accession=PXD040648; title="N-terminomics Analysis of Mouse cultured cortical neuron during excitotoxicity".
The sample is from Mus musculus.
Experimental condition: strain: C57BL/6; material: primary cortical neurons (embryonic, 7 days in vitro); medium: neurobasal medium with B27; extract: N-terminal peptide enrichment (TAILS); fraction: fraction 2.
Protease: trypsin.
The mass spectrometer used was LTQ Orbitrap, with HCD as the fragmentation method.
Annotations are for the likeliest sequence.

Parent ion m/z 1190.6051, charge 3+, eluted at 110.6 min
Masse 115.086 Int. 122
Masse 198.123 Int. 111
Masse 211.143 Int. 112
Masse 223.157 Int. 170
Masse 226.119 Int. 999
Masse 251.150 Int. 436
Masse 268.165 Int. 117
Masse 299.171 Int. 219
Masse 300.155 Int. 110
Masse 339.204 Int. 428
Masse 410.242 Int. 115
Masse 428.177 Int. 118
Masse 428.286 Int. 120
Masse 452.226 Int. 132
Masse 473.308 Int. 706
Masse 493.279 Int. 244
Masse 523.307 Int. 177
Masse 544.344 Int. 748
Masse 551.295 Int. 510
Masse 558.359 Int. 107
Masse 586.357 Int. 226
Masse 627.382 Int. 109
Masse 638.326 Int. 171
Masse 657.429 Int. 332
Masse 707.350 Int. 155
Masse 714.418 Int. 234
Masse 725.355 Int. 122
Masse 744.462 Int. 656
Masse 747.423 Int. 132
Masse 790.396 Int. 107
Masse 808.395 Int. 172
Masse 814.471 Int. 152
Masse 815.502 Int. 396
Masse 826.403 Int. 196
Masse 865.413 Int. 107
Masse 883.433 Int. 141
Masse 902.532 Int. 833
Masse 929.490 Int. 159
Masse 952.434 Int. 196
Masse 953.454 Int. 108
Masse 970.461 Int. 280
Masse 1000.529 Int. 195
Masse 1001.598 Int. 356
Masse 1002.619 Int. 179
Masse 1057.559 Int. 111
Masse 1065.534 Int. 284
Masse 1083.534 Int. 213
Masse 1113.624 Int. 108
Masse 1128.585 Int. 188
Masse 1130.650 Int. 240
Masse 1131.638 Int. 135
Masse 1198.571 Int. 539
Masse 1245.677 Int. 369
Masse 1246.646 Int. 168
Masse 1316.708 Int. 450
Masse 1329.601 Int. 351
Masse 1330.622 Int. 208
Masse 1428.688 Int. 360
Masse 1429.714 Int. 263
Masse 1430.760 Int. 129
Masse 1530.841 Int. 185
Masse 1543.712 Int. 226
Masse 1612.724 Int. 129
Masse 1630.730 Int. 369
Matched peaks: 473.308 -> y4+, 544.344 -> y5+ +A, 657.429 -> y6+ +L, 744.462 -> y7+ +S, 815.502 -> y8+ +A, 902.532 -> y9+ +S, 1001.598 -> y10+ +V, 1130.650 -> y11+ +E, 1245.677 -> y12+ +D, 1316.708 -> y13+ +A, 1530.841 -> y15+ +TL, 251.150 -> b2+ +HL, 452.226 -> b4+ +SN, 551.295 -> b5+ +V, 638.326 -> b6+ +S, 725.355 -> b7+ +S, 826.403 -> b8+ +T, 883.433 -> b9+ +G, 970.461 -> b10+ +S, 1083.534 -> b11+ +I, 1198.571 -> b12+ +D, 1329.601 -> b13+ +M, 1428.688 -> b14+ +V, 1543.712 -> b15+ +D, 1630.730 -> b16+ +S, 299.171 -> y3-H2O+, 300.155 -> y3-NH3+, 1113.624 -> y11-NH3+, 707.350 -> b7-H2O+, 808.395 -> b8-H2O+, 865.413 -> b9-H2O+, 1065.534 -> b11-H2O+, 1612.724 -> b16-H2O+, 223.157 -> a2+, 198.123 -> int PQ-CO, 226.119 -> int PQ, 339.204 -> int PQL, 410.242 -> int PQLA, 428.177 -> int DSPQ, 428.286 -> int SLAK[Dimethyl]
Candidate: HLSNVSSTGSIDMVDSPQLATLADEVSASLAK[Dimethyl]QGL
Conf.: 0.90
Calculated monoisotopic mass: 3568.7931 Da
Error: +0.1 ppm
Share of listed intensity explained: 77%
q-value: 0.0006
Protein match: Microtubule-associated protein tau (Mapt, P10637)
Taxon: Mus musculus
Precursor neutral mass: 3568.793 Da